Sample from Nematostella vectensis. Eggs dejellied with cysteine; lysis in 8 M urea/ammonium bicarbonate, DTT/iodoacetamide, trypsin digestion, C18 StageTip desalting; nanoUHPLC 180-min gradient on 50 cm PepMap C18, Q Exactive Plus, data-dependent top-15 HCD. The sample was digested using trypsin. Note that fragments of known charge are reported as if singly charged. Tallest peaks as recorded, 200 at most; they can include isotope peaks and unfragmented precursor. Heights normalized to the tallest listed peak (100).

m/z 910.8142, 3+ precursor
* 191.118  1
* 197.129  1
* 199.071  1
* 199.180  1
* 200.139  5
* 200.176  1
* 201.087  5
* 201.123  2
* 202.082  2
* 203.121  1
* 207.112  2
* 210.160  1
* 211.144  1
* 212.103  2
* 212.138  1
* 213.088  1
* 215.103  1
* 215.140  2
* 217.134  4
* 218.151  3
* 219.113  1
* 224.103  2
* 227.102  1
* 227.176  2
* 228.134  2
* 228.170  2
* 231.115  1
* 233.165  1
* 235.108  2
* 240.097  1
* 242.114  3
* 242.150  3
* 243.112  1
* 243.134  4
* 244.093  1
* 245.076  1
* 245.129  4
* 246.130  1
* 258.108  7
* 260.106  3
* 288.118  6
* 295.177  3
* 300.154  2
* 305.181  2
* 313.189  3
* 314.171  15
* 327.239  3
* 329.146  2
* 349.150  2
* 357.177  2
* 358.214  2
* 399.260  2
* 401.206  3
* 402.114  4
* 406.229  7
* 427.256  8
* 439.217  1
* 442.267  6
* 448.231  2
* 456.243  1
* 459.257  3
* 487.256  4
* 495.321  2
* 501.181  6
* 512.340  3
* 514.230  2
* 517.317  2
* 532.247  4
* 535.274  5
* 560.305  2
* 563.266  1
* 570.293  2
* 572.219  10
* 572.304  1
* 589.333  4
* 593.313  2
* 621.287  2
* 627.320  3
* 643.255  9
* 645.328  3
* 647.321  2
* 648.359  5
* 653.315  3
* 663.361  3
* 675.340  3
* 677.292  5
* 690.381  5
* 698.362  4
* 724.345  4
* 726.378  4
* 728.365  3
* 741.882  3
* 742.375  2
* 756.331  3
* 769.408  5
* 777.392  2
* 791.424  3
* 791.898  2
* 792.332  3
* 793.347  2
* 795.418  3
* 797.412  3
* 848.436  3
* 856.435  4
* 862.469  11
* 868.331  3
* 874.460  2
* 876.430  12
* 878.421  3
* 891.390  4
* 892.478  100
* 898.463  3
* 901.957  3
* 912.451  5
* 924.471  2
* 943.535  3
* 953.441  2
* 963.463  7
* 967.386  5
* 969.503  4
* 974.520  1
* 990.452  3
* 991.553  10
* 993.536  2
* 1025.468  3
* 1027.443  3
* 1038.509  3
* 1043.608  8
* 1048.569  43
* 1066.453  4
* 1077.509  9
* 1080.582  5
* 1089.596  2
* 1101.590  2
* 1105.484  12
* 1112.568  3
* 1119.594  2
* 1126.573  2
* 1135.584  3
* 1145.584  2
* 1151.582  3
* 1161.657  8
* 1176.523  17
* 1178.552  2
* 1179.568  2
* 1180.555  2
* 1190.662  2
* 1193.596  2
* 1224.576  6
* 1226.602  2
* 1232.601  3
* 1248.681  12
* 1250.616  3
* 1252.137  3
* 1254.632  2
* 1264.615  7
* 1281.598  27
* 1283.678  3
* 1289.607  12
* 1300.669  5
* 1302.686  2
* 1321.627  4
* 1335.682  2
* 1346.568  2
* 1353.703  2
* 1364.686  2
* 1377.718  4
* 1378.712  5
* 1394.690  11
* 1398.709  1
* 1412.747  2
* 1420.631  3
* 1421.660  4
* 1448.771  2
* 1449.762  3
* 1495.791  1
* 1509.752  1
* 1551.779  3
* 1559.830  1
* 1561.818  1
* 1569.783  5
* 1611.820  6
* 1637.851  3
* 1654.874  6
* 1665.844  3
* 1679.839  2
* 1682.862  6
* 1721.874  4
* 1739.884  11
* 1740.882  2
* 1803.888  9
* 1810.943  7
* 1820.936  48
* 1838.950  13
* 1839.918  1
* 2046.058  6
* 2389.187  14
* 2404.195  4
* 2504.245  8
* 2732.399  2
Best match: KVVDFTTAKEYAESLGVPFLETSAK
Estimated confidence: 0.99
Chemical formula: C125H196N28O40 | Monoisotopic mass: 2729.4164 Da | Share of listed intensity explained: 48% | Taxon: Nematostella vectensis | Precursor neutral mass: 2729.421 Da | Order not fixed by the main ion series: K1-V2, K9-E10, A24-K25
Ions assigned: 218.15: y2; 305.18: y3; 406.23: y4; 535.27: y5; 648.36: y6; 795.42: y7; 892.48: y8; 991.55: y9; 1048.57: y10; 1161.66: y11; 1248.68: y12; 1377.72: y13; 1448.77: y14; 1611.82: y15; 2404.20: y22; 1252.14: y23^2; 228.17: b2; 327.24: b3; 442.27: b4; 589.33: b5; 690.38: b6; 791.42: b7; 862.47: b8; 1119.59: b10; 560.31: b10^2; 1353.70: b12; 741.88: b13^2; 1569.78: b14; 1682.86: b15; 1739.88: b16; 1838.95: b17; 200.14: y2-H2O; 201.12: y2-NH3; 874.46: y8-H2O; 974.52: y9-NH3; 797.41: y15-H2O^2; 1193.60: y22-H2O^2; 210.16: b2-H2O; 211.14: b2-NH3; 572.30: b5-NH3; 1101.59: b10-H2O; 1335.68: b12-H2O; 1551.78: b14-H2O; 1665.84: b15-NH3; 1721.87: b16-H2O; 1820.94: b17-H2O; 200.18: a2; 1654.87: a15; 197.13: internal VP; 201.09: internal AE; 207.11: internal YA-CO; 215.10: internal VD; 215.14: internal LE-CO; 217.13: internal PF-CO; 235.11: internal YA; 243.13: internal LE; 245.13: internal PF; 288.12: internal AES; 314.17: internal VVD; 358.21: internal PFL; 401.21: internal AESL; 487.26: internal PFLE; 675.34: internal PFLETS; 246.13: internal PF M+1; 1378.71: y13 M+1; 1449.76: y14 M+1; 1740.88: b16 M+1